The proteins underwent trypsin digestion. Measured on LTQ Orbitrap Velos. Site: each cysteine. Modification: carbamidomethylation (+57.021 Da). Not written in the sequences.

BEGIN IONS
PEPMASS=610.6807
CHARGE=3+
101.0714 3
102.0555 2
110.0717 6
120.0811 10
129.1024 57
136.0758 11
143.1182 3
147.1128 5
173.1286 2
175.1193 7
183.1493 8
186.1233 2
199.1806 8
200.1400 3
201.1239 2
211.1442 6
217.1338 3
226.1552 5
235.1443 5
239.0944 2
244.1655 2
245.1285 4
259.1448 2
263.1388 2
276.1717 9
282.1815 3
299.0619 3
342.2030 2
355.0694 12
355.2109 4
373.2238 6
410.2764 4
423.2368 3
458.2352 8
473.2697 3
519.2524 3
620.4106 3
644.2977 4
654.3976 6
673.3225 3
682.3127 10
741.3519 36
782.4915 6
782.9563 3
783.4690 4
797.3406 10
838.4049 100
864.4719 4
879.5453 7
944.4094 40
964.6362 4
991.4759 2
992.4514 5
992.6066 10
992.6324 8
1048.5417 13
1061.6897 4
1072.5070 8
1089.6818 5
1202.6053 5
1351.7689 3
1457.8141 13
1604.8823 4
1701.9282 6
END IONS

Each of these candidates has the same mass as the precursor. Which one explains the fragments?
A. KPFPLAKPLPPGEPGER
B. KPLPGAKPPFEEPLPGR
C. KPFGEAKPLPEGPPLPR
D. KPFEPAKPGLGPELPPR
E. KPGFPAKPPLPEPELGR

KPFPLAKPLPPGEPGER (A). Per candidate, the matched b and y ions number 16 for A, 4 for B, 6 for C, 6 for D and 4 for E.

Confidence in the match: 0.99
Assignments:
E immonium 102.06
F immonium 120.08
y1 175.12
int(PL-CO) 183.15
int(AK) 200.14
int(PL) 211.14
int(PF-CO) 217.13
b2 226.16
int(PF) 245.13
int(PLA) 282.18
b3-H2O 355.21
b3 373.22
int(PLAK) 410.28
y4 458.24
int(PLAKPL) 620.41
y6 644.30
b6 654.40
y7 741.35
b7 782.49
y8 838.40
b8 879.55
a9 964.64
b9 992.63
y10 1048.54
a10 1061.69
b10 1089.68
y14 1457.81
y15 1604.88
y16 1701.93